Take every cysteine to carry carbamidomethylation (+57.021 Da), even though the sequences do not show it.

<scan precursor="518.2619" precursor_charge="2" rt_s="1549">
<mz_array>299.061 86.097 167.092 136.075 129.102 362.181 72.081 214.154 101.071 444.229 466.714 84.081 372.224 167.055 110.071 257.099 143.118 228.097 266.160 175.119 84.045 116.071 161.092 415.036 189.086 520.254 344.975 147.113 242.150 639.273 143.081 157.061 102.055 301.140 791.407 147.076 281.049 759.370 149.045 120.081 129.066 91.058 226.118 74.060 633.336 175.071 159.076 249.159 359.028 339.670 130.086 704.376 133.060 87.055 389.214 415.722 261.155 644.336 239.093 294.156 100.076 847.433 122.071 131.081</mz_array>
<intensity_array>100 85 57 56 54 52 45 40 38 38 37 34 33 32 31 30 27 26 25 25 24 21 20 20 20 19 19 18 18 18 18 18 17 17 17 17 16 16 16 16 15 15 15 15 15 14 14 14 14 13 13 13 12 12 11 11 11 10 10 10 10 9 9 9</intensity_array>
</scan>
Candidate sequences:
#1 STGSSLMPQK [speculative]
Observed mass: 1034.509 Da
Fragment matches: 74.060: imm(T), 84.045: imm(Q-NH3), 84.081: imm(K-NH3), 86.097: imm(L/I), 101.071: imm(Q), 129.102: y1-H2O, 130.086: y1-NH3, 147.113: y1, 161.092: a2, 189.086: b2, 228.097: b3-H2O, 372.224: y3, 847.433: y8

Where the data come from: Sample details: material: liver. Proteolysis was carried out with trypsin. Ions fragmented via HCD.